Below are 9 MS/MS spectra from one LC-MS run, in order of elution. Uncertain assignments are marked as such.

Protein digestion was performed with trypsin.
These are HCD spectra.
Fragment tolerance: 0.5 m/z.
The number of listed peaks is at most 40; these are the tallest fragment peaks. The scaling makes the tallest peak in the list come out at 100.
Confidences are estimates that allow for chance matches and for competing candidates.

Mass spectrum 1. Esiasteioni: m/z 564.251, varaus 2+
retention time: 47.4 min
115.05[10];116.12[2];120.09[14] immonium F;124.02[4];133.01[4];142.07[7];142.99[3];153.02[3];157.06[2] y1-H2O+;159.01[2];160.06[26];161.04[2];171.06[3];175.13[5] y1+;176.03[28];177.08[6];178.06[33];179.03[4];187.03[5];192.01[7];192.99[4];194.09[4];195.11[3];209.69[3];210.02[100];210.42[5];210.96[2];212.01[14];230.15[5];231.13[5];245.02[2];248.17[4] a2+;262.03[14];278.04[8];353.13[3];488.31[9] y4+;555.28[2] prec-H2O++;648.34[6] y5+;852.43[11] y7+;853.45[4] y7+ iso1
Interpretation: QFGFC[Carbamidomethyl]PSER, tentative
Measured neutral mass: 1126.487 Da

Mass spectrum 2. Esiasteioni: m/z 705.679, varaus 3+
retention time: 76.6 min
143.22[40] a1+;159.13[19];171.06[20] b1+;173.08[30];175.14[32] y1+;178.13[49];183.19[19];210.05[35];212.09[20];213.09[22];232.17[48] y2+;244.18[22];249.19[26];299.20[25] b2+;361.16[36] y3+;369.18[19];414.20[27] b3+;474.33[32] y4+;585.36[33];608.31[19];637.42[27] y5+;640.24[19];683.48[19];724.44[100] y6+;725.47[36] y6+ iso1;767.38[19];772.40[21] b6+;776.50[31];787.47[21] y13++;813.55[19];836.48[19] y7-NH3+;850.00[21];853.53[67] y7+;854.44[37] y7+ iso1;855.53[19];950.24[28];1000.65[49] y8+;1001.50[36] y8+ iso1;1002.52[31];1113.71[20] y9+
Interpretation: [Carbamidomethyl]-LQDKTETELFESYIEGR, fair
Measured neutral mass: 2114.015 Da

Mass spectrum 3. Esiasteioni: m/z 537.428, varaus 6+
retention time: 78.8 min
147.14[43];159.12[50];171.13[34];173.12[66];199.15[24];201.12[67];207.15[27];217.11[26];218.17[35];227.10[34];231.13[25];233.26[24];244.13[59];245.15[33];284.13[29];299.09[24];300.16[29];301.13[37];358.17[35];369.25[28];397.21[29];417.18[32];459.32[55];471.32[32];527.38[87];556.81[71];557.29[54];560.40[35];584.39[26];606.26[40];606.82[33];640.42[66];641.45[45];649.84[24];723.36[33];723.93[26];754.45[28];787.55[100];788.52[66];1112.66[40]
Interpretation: no confident match
Measured neutral mass: 3218.524 Da

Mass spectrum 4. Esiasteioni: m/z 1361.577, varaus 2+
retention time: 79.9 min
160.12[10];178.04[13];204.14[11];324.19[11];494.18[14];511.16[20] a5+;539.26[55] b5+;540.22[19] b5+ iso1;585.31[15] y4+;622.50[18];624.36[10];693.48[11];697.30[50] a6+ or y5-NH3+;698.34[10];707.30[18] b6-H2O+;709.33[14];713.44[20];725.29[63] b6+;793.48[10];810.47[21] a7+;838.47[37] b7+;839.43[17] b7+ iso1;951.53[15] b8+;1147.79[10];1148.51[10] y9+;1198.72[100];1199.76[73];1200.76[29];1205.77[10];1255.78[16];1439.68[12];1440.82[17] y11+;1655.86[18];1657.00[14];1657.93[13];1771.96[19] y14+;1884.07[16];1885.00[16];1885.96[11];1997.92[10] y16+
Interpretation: GNDDHWIIDTDYETYAVQ[Deamidated]YSC[Carbamidomethyl]R, speculative / GNDDHWIIDTDYETYAVQYSC[Carbamidomethyl]R with an M+1 precursor, speculative
Measured neutral mass: 2721.139 Da

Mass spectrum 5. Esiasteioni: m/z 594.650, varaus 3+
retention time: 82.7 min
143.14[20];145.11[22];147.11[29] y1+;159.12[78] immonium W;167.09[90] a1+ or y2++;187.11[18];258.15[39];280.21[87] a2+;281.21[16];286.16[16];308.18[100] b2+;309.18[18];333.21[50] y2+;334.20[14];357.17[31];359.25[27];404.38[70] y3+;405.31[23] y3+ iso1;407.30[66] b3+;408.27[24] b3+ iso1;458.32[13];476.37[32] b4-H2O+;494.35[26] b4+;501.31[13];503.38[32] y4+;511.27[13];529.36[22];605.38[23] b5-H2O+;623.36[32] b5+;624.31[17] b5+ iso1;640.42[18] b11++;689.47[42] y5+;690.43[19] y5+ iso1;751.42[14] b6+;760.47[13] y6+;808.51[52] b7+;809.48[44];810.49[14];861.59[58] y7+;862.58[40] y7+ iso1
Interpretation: [Carbamidomethyl]-HIVSEQGITAWVAWK, tentative / H[Carbamidomethyl]IVSEQGITAWVAWK, speculative
Same sequence; the site is what is uncertain.
Measured neutral mass: 1780.928 Da

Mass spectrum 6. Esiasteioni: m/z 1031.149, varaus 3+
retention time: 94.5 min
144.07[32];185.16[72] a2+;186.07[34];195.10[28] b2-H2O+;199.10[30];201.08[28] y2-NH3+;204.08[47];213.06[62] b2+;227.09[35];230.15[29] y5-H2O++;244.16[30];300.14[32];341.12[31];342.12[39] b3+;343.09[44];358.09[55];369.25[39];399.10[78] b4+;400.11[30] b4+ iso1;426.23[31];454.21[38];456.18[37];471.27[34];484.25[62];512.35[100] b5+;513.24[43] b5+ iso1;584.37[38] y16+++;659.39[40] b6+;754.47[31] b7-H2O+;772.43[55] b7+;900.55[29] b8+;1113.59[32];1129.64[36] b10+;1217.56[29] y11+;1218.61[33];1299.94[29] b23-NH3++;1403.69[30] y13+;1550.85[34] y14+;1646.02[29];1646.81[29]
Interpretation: DPEGLFLQDNIVAEFSVDENGH[Carbamidomethyl]MSATAK, speculative / DPEGLFLQDNIVAEFSVDENGHM[Carbamidomethyl]SATAK, speculative / DPEGLFLQDNIVAEFSVDE[Carbamidomethyl]NGHMSATAK, speculative
Same sequence; the site is what is uncertain.
Measured neutral mass: 3090.425 Da

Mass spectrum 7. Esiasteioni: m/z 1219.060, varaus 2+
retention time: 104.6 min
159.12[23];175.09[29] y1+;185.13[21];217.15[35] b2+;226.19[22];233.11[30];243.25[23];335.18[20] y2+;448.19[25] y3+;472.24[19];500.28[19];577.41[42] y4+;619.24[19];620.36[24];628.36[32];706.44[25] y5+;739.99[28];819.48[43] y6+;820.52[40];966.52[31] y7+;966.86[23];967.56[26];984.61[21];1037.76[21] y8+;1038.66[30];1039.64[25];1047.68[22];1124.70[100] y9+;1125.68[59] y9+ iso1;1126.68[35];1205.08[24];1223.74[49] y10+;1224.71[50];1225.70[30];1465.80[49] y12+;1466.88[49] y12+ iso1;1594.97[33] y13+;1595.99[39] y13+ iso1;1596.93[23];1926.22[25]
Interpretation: SEQPAGC[Carbamidomethyl]LENQVSAFLEEIC[Carbamidomethyl]R, firm
Intensity explained: 51%
Measured neutral mass: 2436.105 Da

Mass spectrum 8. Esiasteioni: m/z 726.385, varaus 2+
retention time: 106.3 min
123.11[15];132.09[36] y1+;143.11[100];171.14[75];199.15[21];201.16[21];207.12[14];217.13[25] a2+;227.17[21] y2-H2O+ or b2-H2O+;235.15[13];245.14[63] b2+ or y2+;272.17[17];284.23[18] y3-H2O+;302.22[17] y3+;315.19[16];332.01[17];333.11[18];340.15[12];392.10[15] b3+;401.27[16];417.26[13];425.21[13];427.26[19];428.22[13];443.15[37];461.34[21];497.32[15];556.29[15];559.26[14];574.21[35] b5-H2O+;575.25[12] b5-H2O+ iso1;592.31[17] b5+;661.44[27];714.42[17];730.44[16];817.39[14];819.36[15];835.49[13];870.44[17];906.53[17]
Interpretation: EDFSLSSSALIGLL, good
Intensity explained: 28%
Measured neutral mass: 1450.755 Da

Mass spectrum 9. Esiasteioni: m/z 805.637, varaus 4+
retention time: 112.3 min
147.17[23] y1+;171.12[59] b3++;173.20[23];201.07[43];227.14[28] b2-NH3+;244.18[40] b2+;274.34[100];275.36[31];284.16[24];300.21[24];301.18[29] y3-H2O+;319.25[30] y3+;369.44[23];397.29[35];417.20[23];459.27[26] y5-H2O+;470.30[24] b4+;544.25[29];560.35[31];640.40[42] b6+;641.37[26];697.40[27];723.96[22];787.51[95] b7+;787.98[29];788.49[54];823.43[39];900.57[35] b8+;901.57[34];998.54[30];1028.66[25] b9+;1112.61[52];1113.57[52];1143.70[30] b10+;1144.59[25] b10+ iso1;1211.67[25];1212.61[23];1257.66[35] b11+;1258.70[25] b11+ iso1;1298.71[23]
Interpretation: KDPEGLFLQDNIVAEFSVDENGH[Carbamidomethyl]MSATAK, speculative / KDPEGLFLQDNIVAEFSVDENGHM[Carbamidomethyl]SATAK, speculative
Same sequence; the site is what is uncertain.
Measured neutral mass: 3218.519 Da